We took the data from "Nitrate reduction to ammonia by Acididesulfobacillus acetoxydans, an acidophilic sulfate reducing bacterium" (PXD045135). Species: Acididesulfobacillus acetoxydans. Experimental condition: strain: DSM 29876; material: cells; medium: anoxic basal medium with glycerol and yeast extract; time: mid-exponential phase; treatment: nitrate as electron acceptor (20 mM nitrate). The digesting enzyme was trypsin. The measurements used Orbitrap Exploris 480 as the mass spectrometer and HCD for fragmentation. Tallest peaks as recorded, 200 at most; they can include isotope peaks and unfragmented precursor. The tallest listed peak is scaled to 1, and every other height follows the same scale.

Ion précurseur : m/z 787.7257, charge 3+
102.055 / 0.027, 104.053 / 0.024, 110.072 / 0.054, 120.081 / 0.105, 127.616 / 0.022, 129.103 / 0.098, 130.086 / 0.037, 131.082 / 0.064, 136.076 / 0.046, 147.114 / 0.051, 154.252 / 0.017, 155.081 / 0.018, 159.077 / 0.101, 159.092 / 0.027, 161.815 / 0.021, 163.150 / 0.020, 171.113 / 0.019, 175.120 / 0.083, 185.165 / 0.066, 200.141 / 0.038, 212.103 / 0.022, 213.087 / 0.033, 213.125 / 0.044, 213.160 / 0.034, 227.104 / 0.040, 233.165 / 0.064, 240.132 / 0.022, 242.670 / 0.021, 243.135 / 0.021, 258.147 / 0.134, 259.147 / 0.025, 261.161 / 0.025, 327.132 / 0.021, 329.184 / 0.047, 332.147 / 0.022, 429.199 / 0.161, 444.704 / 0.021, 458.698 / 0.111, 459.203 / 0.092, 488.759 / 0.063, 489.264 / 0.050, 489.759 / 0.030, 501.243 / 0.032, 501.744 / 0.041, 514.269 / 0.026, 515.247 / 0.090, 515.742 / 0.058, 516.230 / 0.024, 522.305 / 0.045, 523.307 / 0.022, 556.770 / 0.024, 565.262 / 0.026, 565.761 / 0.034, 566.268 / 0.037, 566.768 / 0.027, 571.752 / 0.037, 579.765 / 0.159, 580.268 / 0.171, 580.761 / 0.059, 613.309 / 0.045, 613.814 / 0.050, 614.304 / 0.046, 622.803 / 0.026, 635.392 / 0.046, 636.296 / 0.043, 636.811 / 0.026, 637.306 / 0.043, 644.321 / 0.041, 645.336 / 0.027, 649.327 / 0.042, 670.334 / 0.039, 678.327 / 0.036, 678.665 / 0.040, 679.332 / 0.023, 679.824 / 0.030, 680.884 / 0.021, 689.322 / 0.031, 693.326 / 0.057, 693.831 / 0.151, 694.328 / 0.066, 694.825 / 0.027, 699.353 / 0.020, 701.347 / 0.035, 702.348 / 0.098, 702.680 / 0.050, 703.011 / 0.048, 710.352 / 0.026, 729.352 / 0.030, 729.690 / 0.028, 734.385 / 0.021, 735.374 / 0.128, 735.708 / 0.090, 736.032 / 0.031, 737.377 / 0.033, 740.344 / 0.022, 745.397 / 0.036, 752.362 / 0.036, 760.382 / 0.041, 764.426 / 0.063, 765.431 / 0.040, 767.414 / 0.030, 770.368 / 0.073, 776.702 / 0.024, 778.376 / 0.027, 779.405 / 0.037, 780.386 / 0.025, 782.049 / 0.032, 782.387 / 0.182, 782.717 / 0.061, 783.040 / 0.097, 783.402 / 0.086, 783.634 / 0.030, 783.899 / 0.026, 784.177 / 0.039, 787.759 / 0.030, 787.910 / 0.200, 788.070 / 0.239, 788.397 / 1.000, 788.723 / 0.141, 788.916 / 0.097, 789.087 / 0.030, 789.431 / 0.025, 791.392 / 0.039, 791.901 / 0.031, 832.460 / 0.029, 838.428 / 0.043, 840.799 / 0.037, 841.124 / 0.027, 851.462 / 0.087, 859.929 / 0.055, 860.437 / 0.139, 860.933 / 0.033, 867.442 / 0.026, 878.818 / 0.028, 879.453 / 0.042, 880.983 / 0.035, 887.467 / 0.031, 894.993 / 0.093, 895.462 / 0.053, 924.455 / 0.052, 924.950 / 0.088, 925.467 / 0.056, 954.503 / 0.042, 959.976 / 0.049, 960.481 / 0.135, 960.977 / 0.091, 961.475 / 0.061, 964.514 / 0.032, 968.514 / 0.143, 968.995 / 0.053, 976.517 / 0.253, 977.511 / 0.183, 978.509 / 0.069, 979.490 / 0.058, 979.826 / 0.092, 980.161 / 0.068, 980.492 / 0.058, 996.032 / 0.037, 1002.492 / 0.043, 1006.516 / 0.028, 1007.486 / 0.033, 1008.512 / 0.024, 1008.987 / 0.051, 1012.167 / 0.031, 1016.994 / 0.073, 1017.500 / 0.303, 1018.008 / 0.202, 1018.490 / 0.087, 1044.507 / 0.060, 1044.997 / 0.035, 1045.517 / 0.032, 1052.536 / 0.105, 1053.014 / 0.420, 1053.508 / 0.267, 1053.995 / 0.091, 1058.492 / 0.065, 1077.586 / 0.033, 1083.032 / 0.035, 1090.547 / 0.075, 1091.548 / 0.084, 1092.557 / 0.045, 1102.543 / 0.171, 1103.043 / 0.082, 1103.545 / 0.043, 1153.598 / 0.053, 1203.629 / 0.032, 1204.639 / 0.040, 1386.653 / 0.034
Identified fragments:
976.517: y8
782.387: y13-H2O²⁺
580.268: b11²⁺ isotope
579.765: b11²⁺
258.147: b3
120.081: imm. F
159.077: b2
924.950: y15²⁺ isotope
1091.548: y9 isotope
175.120: y1
1090.547: y9
1016.994: y17²⁺
131.082: a2
488.759: y8²⁺
764.426: y6
693.326: b13²⁺
859.929: y14²⁺
110.072: imm. H
924.455: y15²⁺
489.264: y8²⁺ isotope
959.976: y16²⁺
329.184: b4
635.392: y5
522.305: y4
1092.557: y9 2nd isotope
636.296: b12²⁺
879.453: y7
1204.639: y10 isotope
765.431: y6 isotope
791.392: y13²⁺
1007.486: b10
1203.629: y10
782.049: precursor-NH3³⁺
791.901: y13²⁺ isotope
102.055: imm. E
514.269: b6
523.307: y4 isotope
240.132: b3-H2O
327.132: internal NPD
734.385: y12²⁺
Call: SAVANAEHNLELNPDELFVTR + a sodium ion in place of a proton (+21.982 Da) (site open)
Assignment confidence: high
Next best: none close
Protein: Large ribosomal subunit protein uL22 (rplV, A0A8S0XAN2); Observed mass: 2360.155 Da